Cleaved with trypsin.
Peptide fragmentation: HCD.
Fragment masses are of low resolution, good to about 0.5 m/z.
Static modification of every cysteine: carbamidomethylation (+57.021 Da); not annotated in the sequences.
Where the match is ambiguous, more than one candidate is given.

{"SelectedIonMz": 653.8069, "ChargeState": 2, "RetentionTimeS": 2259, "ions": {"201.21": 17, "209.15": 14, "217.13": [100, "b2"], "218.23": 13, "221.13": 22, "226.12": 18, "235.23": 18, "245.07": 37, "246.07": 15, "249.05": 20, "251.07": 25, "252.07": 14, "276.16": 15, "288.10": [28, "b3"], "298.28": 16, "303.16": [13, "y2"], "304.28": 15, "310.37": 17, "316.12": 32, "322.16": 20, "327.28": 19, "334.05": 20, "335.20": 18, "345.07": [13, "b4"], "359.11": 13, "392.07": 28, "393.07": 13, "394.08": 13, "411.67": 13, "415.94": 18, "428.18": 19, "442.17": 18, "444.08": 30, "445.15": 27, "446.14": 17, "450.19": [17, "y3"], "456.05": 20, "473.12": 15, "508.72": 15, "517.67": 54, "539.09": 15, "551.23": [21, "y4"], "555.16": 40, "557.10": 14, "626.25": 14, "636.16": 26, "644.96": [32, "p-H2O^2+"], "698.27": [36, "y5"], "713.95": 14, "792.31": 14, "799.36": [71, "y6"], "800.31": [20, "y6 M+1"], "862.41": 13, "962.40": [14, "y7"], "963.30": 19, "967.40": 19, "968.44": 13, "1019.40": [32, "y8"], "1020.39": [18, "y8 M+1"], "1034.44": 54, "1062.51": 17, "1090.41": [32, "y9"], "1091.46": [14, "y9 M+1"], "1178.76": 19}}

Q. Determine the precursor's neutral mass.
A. (m/z − 1.00728) × 2 = 1305.599 Da.

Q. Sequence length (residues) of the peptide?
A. Residues: 11.

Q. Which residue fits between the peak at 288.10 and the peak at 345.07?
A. A gap of 56.97 fits glycine (G), residue mass 57.02.

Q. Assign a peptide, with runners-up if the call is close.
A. TDAGYTFTFQR
ID confidence: 99%
Next best: -